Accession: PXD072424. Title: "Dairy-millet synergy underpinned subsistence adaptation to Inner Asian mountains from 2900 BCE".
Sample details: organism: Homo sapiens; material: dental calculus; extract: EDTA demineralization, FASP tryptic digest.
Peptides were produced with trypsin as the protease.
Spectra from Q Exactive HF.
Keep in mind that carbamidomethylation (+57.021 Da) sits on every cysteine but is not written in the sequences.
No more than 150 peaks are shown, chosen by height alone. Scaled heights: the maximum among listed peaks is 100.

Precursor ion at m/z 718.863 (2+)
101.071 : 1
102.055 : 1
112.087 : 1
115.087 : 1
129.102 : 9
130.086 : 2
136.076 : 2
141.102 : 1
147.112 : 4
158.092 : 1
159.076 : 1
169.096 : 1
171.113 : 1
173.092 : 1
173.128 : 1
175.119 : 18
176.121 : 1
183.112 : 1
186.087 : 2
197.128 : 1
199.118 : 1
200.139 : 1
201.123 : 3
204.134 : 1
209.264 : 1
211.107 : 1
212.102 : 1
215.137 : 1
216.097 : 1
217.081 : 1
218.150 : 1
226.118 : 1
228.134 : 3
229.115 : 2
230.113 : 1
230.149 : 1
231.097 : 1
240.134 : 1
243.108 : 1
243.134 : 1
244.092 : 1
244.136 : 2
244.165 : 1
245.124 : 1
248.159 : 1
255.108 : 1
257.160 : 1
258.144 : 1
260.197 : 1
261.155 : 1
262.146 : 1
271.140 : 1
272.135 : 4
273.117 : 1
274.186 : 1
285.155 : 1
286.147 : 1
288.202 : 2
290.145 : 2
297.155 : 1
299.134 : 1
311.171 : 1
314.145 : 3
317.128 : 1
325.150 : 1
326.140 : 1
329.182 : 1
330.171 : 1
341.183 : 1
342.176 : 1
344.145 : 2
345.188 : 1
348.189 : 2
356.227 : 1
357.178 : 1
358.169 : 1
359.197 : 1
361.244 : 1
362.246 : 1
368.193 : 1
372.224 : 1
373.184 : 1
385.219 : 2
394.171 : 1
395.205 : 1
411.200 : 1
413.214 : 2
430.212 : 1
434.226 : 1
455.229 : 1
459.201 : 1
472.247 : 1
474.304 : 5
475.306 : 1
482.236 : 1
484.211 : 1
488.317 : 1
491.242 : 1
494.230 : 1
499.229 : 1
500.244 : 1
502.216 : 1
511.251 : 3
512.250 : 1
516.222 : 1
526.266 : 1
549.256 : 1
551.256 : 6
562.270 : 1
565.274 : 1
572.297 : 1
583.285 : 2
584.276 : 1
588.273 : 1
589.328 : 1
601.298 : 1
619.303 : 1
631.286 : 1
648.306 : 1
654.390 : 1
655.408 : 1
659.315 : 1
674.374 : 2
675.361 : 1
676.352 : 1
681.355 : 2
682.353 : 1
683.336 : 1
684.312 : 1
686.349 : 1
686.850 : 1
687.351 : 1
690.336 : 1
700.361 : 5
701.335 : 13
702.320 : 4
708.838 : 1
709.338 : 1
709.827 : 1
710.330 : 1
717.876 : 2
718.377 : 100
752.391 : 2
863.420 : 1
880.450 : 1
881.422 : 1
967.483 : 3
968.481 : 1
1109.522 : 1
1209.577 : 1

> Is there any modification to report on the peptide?
Negative.

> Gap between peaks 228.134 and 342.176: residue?
The match is asparagine (N): gap 114.042, residue mass 114.043.

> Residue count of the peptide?
Residue count: 13.

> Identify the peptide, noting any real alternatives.
LNNQSQAGIYSNK (prob. 99%)

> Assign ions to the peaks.
129.102 y1-H2O
147.112 y1
228.134 b2
511.251 y4
967.483 y9
136.076 imm Y
681.355 y6
348.189 y3
752.391 y7
130.086 y1-NH3
682.353 y6 M+1
342.176 b3
261.155 y2
101.071 imm Q
200.139 a2
512.250 y4 M+1
863.420 y8-NH3
211.107 b2-NH3
968.481 y9 M+1
880.450 y8
325.150 b3-NH3
1209.577 y11
341.183 y6^2

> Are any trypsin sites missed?
It has none.

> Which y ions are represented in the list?
y1, y2, y3, y4, y6, y7, y8, y9 and y11.

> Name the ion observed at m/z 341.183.
The identity of the m/z 341.183 peak is y6^2: the last 6 residues (GIYSNK), charge 2+.

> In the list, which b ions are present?
b2 and b3.